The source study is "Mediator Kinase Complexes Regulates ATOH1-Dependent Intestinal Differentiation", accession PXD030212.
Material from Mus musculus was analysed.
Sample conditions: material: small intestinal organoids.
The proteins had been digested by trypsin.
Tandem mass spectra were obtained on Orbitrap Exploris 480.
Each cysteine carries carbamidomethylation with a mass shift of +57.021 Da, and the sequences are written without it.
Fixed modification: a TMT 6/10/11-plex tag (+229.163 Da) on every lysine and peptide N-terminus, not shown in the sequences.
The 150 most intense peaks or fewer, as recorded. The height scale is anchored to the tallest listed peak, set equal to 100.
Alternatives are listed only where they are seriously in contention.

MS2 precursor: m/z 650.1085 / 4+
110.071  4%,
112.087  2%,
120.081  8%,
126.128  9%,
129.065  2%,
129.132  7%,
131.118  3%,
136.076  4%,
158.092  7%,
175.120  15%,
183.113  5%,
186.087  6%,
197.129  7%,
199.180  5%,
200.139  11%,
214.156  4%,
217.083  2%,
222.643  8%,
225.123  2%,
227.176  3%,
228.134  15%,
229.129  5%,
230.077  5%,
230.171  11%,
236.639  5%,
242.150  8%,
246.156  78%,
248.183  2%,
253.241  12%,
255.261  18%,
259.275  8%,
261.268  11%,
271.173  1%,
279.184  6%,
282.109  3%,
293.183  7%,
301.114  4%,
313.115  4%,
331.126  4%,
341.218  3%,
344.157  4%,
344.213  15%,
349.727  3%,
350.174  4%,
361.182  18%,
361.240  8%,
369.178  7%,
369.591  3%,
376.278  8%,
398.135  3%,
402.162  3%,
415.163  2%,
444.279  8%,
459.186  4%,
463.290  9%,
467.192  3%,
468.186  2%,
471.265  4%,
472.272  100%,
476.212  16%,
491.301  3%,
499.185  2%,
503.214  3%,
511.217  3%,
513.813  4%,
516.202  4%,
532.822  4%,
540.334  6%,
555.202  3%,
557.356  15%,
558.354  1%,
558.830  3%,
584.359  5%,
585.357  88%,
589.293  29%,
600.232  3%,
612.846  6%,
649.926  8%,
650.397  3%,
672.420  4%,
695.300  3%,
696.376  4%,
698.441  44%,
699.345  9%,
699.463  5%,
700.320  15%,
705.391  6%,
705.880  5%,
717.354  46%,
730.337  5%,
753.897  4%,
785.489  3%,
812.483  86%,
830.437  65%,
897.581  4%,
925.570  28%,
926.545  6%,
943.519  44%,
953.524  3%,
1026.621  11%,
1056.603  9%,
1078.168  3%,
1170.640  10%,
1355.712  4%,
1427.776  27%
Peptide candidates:
* NQILNLTTDNANILLQIDN(deam)AR - 99%
Mods: deamidation on N19
Elemental formula: C108[13C]4H190N31[15N]O38
Share of listed intensity explained: 76%
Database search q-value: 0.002
From protein: Keratin, type I cytoskeletal 10 (KRT10, P13645)
Protein positions: 208-228
Taxon: Homo sapiens
Marked peaks:
112.09  Imm-R-NH3
126.13  reporter ion
129.13  reporter ion
158.09  y1-NH3
175.12  y1
186.09  int NA
199.18  int IL-CO
200.14  int LN-CO
214.16  int QI-CO
217.08  int TD
227.18  int IL
228.13  int LN
229.13  y2-NH3
230.08  int DN
230.17  whole tag
242.15  int QI
246.16  y2
301.11  int DNA
313.12  int TDN-H2O
331.13  int TDN
341.22  int ILN
344.16  y3-NH3
344.21  b1
350.17  y6-H2O^2+
361.18  y3
402.16  int TDNA
444.28  a2
459.19  y4-NH3
472.27  b2
476.21  y4
557.36  a3
558.35  a3 iso1
585.36  b3
589.29  y5
698.44  b4
699.35  y6-H2O
700.32  y6-NH3
717.35  y6
812.48  b5
830.44  y7
925.57  b6
943.52  y8
1026.62  b7
1056.60  y9
1170.64  y10
1427.78  b11